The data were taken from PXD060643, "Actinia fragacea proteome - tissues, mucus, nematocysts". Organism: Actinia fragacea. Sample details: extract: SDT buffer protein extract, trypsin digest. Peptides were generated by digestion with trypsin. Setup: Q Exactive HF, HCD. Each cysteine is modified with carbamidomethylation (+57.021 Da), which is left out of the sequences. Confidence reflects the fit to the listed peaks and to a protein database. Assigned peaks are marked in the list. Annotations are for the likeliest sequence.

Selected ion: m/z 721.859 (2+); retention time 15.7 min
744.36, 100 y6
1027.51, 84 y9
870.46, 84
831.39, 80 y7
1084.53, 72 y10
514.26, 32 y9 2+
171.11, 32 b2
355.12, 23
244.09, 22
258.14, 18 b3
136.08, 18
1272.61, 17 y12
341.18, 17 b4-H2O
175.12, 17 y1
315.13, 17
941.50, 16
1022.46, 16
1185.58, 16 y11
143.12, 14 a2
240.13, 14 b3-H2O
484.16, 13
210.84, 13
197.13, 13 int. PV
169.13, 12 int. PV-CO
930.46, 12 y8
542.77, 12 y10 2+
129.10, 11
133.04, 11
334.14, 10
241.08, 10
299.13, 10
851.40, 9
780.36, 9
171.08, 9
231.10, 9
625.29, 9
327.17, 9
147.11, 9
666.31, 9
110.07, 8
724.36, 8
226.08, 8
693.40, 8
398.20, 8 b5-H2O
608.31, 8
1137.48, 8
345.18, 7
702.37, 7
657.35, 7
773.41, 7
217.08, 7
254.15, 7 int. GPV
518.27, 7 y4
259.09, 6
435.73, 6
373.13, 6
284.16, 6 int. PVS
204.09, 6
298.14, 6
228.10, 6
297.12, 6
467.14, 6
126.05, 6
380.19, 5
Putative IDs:
* VASTGPVSPEQSQR 90%
Mods: none | Molecular formula: C59H99N19O23 | Calculated mass: 1441.7161 Da | Cleavages seen: 9 of 13 | Source protein: Protein scribble homolog (LOC116293185, A0A6P8HJ82) | Location: 1271-1284 | Order taken from the database: V1-A2, P9-E10, Q11-Q13